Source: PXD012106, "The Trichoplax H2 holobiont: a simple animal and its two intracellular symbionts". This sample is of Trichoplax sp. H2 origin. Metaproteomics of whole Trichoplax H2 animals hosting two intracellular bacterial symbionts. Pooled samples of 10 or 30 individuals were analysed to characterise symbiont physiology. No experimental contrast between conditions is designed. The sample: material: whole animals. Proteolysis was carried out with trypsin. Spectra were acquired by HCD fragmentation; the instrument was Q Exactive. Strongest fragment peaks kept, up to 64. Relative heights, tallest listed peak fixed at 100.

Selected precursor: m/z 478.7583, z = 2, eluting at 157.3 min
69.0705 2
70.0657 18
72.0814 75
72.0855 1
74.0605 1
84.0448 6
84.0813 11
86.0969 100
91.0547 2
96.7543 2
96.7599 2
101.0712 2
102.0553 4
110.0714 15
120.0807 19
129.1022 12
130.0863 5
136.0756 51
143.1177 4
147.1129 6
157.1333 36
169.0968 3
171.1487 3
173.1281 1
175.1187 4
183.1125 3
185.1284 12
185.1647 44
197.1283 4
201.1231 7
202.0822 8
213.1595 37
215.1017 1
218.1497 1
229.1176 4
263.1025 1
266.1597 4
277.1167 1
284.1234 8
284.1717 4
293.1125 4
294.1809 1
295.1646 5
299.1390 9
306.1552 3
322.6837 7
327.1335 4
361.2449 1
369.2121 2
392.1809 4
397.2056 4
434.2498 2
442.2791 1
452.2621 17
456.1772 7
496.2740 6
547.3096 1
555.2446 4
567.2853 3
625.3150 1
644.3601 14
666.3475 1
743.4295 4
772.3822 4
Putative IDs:
* AIFETTFK (confidence 98%)
Mods: none | Mass error: +0.6 ppm | Cleavages seen: 5 of 7 | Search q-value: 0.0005 | Neutral mass: 955.502 Da
Peak identities: 74.0605 (T immonium) | 84.0448 (E-H2O immonium) | 84.0813 (K-NH3 immonium) | 86.0969 (L/I immonium) | 102.0553 (E immonium) | 120.0807 (F immonium) | 129.1022 (y1-H2O) | 130.0863 (y1-NH3) | 147.1129 (y1) | 157.1333 (a2) | 185.1284 (b2) | 294.1809 (y2) | 496.2740 (y4) | 625.3150 (y5) | 772.3822 (y6)
Another precursor seems to contribute: YYEVIVVDPAHK/3 at m/z 478.25, with 284.1717 (y2) | 327.1335 (b2) | 452.2621 (y4) | 456.1772 (b3) | 555.2446 (b4) | 567.2853 (y5)